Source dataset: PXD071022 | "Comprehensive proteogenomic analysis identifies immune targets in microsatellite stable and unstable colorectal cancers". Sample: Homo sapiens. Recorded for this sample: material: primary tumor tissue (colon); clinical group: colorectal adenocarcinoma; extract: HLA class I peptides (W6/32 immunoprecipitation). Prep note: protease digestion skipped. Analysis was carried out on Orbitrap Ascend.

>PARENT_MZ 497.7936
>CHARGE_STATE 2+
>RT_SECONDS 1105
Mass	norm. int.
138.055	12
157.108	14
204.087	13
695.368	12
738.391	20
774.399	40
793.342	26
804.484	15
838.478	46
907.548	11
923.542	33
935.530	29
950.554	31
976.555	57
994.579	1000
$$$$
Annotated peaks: 804.48: b7 | 838.48: y8 | 994.58: prec
Putative peptide: RPVTPPRTA
How sure: 90%
Molecular formula: C43H75N15O12
Backbone bonds with an ion: 2 of 8
Protein match: Serine/threonine-protein phosphatase PP1-beta catalytic subunit (PPP1CB, P62140)
Protein positions: 313-321
Observed mass: 993.573 Da
Stretches of unproven order: P2-R7, T8-A9